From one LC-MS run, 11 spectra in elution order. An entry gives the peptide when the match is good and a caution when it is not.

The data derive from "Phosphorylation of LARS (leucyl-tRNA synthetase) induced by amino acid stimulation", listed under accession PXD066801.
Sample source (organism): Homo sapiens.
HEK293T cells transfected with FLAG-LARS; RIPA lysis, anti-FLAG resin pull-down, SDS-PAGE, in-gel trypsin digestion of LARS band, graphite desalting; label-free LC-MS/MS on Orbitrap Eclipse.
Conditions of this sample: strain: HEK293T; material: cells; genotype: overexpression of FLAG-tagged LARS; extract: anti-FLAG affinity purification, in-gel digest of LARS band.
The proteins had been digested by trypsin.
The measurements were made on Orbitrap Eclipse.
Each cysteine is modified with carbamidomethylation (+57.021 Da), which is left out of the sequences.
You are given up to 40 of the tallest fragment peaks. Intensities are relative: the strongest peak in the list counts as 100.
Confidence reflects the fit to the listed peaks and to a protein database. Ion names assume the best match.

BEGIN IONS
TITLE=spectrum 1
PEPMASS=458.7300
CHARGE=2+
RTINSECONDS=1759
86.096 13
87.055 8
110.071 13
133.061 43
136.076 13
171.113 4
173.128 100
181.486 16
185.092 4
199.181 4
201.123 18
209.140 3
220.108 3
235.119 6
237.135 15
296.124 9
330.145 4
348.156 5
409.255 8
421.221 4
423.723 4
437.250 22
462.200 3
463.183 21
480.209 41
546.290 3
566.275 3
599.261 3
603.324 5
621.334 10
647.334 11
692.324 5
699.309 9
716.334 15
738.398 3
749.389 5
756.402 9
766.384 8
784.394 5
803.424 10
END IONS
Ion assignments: 133.061 y1, 296.124 y2, 480.209 y4, 716.334 y6, 201.123 b2, 437.250 b4, 621.334 b6, 784.394 b7, 462.200 y4-18, 463.183 y4-17, 599.261 y5-18, 699.309 y6-17, 603.324 b6-18, 766.384 b7-18, 173.128 a2, 409.255 a4, 756.402 a7, 185.092 int. PS, 209.140 int. VH-28, 235.119 int. HP, 237.135 int. VH, 330.145 int. PSY-18, 348.156 int. PSY, 421.221 int. VHPS, 86.096 imm. L/I, 87.055 imm. N, 110.071 imm. H, 136.076 imm. Y
Possible identities:
#1 SIVHPSYN: probable
Explained intensity: 85%
Backbone bonds with an ion: 4 of 7
Taxon: Bos taurus
Order not fixed by the main ion series: S1-I2, V3-H4, P5-S6

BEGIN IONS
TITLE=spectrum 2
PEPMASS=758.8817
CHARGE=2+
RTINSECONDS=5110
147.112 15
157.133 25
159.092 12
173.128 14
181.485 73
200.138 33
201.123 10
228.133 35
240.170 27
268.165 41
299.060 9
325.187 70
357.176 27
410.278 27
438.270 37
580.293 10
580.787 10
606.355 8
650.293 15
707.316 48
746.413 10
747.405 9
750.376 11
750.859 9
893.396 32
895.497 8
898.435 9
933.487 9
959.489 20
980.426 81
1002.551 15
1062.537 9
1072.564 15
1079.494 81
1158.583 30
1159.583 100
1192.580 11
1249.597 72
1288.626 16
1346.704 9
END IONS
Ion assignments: 147.112 y1, 650.293 y6, 707.316 y7, 893.396 y8, 980.426 y9, 1079.494 y10, 1192.580 y11, 1249.597 y12, 268.165 b2, 325.187 b3, 438.270 b4, 606.355 b6-18, 240.170 a2, 410.278 a4, 750.376 precursor-17(2+), 159.092 imm. W
Possible identities:
#1 [Delta:H(2)C(2)]-LQGIVSWGSGCAQK: probable
Explained intensity: 53%
Backbone bonds with an ion: 8 of 13
Taxon: Bos taurus
Order not fixed by the main ion series: L1-Q2, S9-Q13

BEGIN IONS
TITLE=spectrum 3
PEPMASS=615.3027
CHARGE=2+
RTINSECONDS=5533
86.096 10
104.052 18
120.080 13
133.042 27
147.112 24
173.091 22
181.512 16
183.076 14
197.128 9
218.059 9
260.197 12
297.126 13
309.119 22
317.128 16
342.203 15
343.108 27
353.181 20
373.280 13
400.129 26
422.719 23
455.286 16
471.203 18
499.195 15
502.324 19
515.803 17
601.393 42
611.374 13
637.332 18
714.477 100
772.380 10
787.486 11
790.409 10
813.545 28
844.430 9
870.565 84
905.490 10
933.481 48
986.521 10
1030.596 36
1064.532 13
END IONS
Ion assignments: 297.126 y2, 933.481 b8, 1064.532 b9, 844.430 b7-18, 422.719 b7-18(2+), 86.096 imm. L/I, 104.052 imm. M, 120.080 imm. F
Possible identities:
#1 RISEQFTAMF: uncertain

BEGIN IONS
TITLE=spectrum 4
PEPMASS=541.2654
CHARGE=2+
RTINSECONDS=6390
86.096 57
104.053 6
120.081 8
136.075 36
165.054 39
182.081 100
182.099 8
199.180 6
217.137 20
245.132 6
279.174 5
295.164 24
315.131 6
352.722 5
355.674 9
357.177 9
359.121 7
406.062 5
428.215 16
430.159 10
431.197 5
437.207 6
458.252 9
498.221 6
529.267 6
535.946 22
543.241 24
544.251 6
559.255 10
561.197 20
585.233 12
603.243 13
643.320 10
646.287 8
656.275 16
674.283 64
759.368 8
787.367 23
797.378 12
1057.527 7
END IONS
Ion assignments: 182.081 y1, 295.164 y2, 245.132 b2, 431.197 b4, 603.243 b6, 674.283 b7, 787.367 b8, 585.233 b6-18, 656.275 b7-18, 217.137 a2, 646.287 a7, 759.368 a8, 315.131 int. AGDA, 357.177 int. IDAG, 359.121 int. DAGD, 86.096 imm. L/I, 104.053 imm. M, 136.075 imm. Y
Possible identities:
#1 MIDAGDALIY: secure
Explained intensity: 63%
Backbone bonds with an ion: 6 of 9
Taxon: Homo sapiens
Order not fixed by the main ion series: M1-I2, D3-A4, G5-D6

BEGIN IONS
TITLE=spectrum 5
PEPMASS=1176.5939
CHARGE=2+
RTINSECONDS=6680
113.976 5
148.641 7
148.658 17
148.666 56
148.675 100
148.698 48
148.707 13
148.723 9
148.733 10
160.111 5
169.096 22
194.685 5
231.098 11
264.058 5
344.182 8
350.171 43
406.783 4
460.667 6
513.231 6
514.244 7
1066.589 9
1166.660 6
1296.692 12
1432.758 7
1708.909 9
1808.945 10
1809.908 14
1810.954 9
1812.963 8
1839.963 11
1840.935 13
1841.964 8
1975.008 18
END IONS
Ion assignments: 350.171 y3, 513.231 y4, 1808.945 y16, 231.098 b2, 344.182 b3, 1708.909 b16, 1839.963 b17
Possible identities:
#1 TELAEPIAIRPTSETVMYPAY: probable
Explained intensity: 19%
Backbone bonds with an ion: 6 of 20
Taxon: Homo sapiens
Order not fixed by the main ion series: T1-E2, A4-E5, P6-V16, P19-Y21

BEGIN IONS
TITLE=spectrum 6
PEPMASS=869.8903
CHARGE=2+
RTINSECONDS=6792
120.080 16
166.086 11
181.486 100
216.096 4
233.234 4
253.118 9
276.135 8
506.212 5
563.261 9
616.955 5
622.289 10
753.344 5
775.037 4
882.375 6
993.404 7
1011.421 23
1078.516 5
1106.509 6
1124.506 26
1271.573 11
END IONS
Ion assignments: 166.086 y1, 253.118 y2, 622.289 b5, 753.344 b6, 882.375 b7, 1011.421 b8, 506.212 b8(2+), 1124.506 b9, 1271.573 b10, 993.404 b8-18, 216.096 int. QS, 276.135 int. FQ, 120.080 imm. F
Possible identities:
#1 EQQHVMEELFQSSF: secure
Explained intensity: 52%
Backbone bonds with an ion: 8 of 13
Taxon: Homo sapiens
Order not fixed by the main ion series: E1-V5, Q11-S12

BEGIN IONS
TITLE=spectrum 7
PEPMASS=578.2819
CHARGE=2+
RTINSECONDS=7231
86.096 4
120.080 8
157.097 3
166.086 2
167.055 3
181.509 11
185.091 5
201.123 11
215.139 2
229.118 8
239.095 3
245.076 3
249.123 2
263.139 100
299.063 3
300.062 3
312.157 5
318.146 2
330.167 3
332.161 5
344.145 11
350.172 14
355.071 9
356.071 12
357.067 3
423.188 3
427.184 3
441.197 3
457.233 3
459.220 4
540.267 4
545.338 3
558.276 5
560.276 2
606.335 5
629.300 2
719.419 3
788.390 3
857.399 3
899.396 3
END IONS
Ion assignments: 166.086 y1, 263.139 y2, 350.172 y3, 229.118 b2, 344.145 b3, 457.233 b4, 558.276 b5, 332.161 y3-18, 540.267 b5-18, 788.390 b7-18, 201.123 a2, 157.097 int. SP-28, 185.091 int. SP, 215.139 int. LT, 245.076 int. ED, 249.123 int. TF, 312.157 int. DLT-18, 330.167 int. DLT, 86.096 imm. L/I, 120.080 imm. F
Possible identities:
#1 VEDLTFTSPF: secure
Explained intensity: 71%
Backbone bonds with an ion: 7 of 9
Taxon: Homo sapiens
Order not fixed by the main ion series: V1-E2, F6-T7

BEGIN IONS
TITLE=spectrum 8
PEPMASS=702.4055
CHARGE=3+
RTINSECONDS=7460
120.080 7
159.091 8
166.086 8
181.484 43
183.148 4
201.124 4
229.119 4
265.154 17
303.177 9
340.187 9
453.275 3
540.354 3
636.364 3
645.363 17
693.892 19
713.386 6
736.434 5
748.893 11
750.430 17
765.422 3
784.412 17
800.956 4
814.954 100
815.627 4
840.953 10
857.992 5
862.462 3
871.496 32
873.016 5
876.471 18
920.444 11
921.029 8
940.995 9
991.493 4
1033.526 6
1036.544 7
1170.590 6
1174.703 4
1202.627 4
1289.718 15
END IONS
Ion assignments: 166.086 y1, 265.154 y2, 540.354 b5, 1174.703 b11, 1289.718 b12, 645.363 b12(2+), 693.892 b13(2+), 750.430 b14(2+), 814.954 b15(2+), 871.496 b16(2+), 921.029 b17(2+), 636.364 b12-18(2+), 340.187 int. PIE, 120.080 imm. F
Possible identities:
#1 KAQLVVIAHDVDPIELVVF: secure
Explained intensity: 55%
Backbone bonds with an ion: 9 of 18
Taxon: Homo sapiens
Order not fixed by the main ion series: K1-V5, V6-V11

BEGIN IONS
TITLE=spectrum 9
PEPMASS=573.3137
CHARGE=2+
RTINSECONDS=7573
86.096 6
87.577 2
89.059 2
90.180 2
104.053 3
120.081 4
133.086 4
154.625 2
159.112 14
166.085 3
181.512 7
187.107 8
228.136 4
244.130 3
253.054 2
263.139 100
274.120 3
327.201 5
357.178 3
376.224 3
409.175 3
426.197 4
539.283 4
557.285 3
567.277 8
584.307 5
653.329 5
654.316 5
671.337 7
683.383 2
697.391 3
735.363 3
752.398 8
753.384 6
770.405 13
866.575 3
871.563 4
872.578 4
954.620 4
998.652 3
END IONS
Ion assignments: 166.085 y1, 263.139 y2, 376.224 y3, 187.107 b2, 244.130 b3, 671.337 b7, 770.405 b8, 426.197 b5-18, 539.283 b6-18, 653.329 b7-18, 654.316 b7-17, 752.398 b8-18, 753.384 b8-17, 159.112 a2, 228.136 int. LN, 327.201 int. LNV, 357.178 int. ELN, 86.096 imm. L/I, 120.081 imm. F
Possible identities:
#1 SVGAELNVLPF: secure
Explained intensity: 74%
Backbone bonds with an ion: 6 of 10
Taxon: Homo sapiens
Order not fixed by the main ion series: S1-V2, A4-N7

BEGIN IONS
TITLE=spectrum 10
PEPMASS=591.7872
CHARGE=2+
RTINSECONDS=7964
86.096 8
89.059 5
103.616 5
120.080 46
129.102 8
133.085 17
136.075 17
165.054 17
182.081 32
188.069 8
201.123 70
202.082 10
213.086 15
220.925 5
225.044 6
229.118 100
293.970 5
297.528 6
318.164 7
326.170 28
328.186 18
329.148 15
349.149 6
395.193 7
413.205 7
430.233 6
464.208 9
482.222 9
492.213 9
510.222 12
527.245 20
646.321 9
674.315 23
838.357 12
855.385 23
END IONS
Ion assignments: 182.081 y1, 329.148 y2, 855.385 y7, 229.118 b2, 328.186 b3, 838.357 y7-17, 201.123 a2, 202.082 int. SN, 213.086 int. PD, 326.170 int. PDL, 349.149 int. SNF, 413.205 int. PDLS, 527.245 int. PDLSN, 674.315 int. PDLSNF, 86.096 imm. L/I, 120.080 imm. F, 136.075 imm. Y
Possible identities:
#1 DLVPDLSNFY: favoured

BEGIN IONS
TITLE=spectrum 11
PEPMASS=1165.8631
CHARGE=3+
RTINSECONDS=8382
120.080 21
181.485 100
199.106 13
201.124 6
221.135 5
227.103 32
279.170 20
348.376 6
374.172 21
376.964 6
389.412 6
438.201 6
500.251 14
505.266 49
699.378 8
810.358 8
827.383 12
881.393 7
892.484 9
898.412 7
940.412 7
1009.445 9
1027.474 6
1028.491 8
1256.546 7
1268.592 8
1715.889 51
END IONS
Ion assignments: 279.170 y2, 505.266 y4, 201.124 b2, 500.251 b5, 827.383 b8, 898.412 b9, 1027.474 b10, 1268.592 b12, 810.358 b8-17, 881.393 b9-17, 1009.445 b10-18, 374.172 int. FPE, 120.080 imm. F
Possible identities:
#1 SLGQNPTEAELQDM[Oxidation]INEVDADGNGTIDFPEFL: probable
Explained intensity: 42%
Backbone bonds with an ion: 8 of 31
Taxon: Homo sapiens
Order not fixed by the main ion series: S1-L2, G3-N5, P6-E8, L11-Q12, D13-F28, P29-E30, F31-L32